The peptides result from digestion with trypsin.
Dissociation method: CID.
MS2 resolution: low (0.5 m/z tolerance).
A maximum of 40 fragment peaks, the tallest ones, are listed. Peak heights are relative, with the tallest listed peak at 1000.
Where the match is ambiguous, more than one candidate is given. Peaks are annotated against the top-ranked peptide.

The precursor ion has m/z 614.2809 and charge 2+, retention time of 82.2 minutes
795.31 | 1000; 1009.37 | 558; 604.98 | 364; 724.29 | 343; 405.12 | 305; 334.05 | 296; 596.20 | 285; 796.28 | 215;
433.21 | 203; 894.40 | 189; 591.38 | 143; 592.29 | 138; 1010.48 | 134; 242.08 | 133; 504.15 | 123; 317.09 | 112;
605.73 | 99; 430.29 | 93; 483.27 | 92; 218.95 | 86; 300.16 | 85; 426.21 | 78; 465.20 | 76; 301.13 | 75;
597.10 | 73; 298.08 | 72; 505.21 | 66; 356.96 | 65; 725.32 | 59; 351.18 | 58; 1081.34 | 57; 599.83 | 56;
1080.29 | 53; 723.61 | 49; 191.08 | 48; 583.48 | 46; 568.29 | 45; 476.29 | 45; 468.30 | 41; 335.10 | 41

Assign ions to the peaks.
y7+ at 795.31; y9+ at 1009.37; prec-H2O++ at 604.98; y6+ at 724.29; a4+ at 405.12; b3+ at 334.05; y7+ 13C at 796.28; b4+ at 433.21; y8+ at 894.40; y9+ 13C at 1010.48; b5+ at 504.15; b3-NH3+ at 317.09; b2+ at 218.95; y6+ 13C at 725.32; y3+ at 351.18; b10+ at 1081.34; y10+ at 1080.29; a2+ at 191.08; a5+ at 476.29

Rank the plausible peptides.
FADVADEEGFK (prob. 99%)

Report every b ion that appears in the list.
b2, b3, b4, b5 and b10.

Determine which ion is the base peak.
The ion at m/z 795.31 is y7+, corresponding to the last 7 residues (ADEEGFK), charge 1+.

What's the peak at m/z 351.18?
The peak at m/z 351.18 is y3+: the last 3 residues (GFK), charge 1+.